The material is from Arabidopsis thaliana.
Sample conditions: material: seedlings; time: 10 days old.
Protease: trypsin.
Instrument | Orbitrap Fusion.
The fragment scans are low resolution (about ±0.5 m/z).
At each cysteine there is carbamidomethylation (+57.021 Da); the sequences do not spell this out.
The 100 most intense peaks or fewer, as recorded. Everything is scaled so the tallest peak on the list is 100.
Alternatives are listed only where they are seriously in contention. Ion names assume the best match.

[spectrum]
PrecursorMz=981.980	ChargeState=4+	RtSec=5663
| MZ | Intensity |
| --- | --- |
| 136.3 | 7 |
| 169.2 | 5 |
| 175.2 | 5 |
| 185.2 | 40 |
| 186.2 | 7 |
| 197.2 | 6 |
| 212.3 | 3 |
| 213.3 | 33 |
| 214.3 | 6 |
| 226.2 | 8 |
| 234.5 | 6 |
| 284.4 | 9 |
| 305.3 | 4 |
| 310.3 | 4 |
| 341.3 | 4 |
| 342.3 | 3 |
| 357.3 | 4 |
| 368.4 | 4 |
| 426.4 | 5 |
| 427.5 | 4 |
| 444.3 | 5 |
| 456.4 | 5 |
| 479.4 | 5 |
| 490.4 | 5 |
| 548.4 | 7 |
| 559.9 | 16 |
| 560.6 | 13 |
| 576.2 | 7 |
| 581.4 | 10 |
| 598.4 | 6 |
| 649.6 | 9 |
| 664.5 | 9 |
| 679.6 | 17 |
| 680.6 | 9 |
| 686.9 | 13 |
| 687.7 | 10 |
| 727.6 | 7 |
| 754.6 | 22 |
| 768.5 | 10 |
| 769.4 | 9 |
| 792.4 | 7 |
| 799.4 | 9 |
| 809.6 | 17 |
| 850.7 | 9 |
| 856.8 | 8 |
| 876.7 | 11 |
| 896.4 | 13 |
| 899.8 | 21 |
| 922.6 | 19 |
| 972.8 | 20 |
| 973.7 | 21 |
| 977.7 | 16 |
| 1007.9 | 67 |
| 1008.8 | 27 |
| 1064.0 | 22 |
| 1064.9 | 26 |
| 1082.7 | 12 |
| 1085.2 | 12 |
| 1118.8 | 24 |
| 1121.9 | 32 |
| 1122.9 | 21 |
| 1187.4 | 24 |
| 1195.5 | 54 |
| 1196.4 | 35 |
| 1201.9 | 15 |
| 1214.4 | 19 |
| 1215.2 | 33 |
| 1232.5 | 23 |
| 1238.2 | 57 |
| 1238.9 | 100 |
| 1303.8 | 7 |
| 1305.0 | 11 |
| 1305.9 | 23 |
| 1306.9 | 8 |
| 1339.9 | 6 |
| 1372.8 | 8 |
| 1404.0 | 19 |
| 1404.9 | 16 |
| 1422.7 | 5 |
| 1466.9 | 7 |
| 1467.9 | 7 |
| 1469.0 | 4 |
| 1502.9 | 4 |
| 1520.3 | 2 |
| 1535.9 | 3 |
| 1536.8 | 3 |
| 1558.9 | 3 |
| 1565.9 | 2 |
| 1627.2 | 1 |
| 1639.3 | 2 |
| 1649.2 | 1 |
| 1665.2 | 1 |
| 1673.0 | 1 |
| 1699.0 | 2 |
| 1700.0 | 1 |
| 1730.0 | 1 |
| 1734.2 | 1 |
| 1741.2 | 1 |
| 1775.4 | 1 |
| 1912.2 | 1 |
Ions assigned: immonium Y 136.3, a2 185.2, b2 213.3, y2 234.5, b3 284.4, y3 305.3, b4-H2O 426.4, b4 444.3, y10^2 559.9, y5 581.4, y6-NH3 679.6, y6-NH3 13C 680.6, b13^2 686.9, b14^2 768.5, y7 809.6, b8 896.4, b16^2 899.8, y8 922.6, y18^2 1007.9, y19^2 1064.0, y29^3 1085.2, y10 1118.8, y20^2 1121.9, y21^2 1195.5, y32^3 1214.4, y33^3 1238.2, y12 1303.8, b24^2 1339.9, b13 1372.8, b25^2 1404.0, y13 1466.9, y13 13C 1467.9, b14 1535.9, b14 13C 1536.8, y14 1565.9
Top candidate: VLACDLHSGQSM(+15.99)GYFDIPVDHVYGQPVILDYLASK as its M+1 isotope
Confidence in the match: tentative
Close rivals: VLACDLHSGQ(+0.98)SM(+15.99)GYFDIPVDHVYGQPVILDYLASK (speculative)